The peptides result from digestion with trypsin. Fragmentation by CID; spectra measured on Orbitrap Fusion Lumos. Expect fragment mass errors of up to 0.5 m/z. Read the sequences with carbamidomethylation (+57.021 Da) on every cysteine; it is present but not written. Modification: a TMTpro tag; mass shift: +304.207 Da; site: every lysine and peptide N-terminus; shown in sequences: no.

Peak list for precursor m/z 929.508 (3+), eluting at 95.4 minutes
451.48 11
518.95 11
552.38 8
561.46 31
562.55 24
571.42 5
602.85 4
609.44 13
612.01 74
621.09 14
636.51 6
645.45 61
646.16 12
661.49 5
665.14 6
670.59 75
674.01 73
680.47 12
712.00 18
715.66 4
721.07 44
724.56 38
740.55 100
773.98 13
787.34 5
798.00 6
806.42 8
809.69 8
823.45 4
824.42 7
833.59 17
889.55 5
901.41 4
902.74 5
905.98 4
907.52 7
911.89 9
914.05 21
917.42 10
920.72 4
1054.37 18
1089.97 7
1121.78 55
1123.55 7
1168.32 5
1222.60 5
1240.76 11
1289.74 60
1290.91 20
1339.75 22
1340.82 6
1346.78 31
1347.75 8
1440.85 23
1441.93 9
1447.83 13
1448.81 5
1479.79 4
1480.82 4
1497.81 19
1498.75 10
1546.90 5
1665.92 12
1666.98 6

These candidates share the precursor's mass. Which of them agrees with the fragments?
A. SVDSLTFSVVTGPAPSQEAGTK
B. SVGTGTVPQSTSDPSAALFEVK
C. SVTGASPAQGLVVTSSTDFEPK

Result: A, SVDSLTFSVVTGPAPSQEAGTK.

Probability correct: 0.99
Matched peaks:
* 451.48 = y1
* 552.38 = y2
* 561.46 = y8 2+
* 609.44 = y3
* 621.09 = b9 2+
* 645.45 = y10 2+
* 670.59 = b10 2+
* 674.01 = y11 2+
* 680.47 = y4
* 712.00 = b11-H2O 2+
* 721.07 = b11 2+
* 724.56 = y12 2+
* 740.55 = b12-H2O 2+
* 773.98 = y13 2+
* 798.00 = b13 2+
* 806.42 = b5
* 809.69 = y5
* 823.45 = y14 2+
* 824.42 = b14-H2O 2+
* 833.59 = b14 2+
* 889.55 = b6-H2O
* 907.52 = b6
* 1054.37 = b18 2+
* 1121.78 = y8
* 1123.55 = b8-H2O
* 1240.76 = b9
* 1289.74 = y10
* 1290.91 = y10 13C
* 1339.75 = b10
* 1340.82 = b10 13C
* 1346.78 = y11
* 1347.75 = y11 13C
* 1440.85 = b11
* 1441.93 = b11 13C
* 1447.83 = y12
* 1448.81 = y12 13C
* 1479.79 = b12-H2O
* 1480.82 = b12-H2O 13C
* 1497.81 = b12
* 1498.75 = b12 13C
* 1546.90 = y13
* 1665.92 = b14
* 1666.98 = b14 13C